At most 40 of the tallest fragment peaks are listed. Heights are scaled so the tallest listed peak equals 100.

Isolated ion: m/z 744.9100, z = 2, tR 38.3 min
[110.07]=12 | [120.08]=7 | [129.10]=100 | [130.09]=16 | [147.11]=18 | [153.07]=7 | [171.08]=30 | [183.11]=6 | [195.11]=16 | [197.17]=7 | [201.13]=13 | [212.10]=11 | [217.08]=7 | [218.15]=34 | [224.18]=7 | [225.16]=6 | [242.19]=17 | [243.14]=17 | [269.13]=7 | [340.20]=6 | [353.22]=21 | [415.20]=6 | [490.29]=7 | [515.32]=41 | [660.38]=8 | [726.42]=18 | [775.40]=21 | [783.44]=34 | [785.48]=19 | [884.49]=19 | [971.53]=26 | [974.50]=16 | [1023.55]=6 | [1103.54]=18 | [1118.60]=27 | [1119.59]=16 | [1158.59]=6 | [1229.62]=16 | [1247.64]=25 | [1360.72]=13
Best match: KLEFSTGPNPSIAK, 0.99
Mods: none; Chemical formula: C67H109N17O21; Calculated mass: 1487.7984 Da; Protein match: Protein-glutamine gamma-glutamyltransferase 4 (TGM4, P49221); Position in protein: 59-72; Protein's organism: Homo sapiens; Precursor neutral mass: 1487.805 Da; Residues whose order the peaks leave open: P8-N9, P10-S11
Matched peaks: 120.08 (Imm-F), 129.10 (y1-H2O), 130.09 (y1-NH3), 147.11 (y1), 201.13 (y2-NH3), 212.10 (int(PN)), 218.15 (y2), 224.18 (b2-H2O), 225.16 (b2-NH3), 242.19 (b2), 243.14 (int(LE)), 269.13 (int(GPN)), 353.22 (b3-H2O), 515.32 (y5), 726.42 (y7), 783.44 (y8), 884.49 (y9), 971.53 (y10), 974.50 (b9), 1118.60 (y11), 1158.59 (b11), 1229.62 (y12-H2O), 1247.64 (y12), 1360.72 (y13)

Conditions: The sample was prepared from Homo sapiens. Peptide fragmentation: HCD.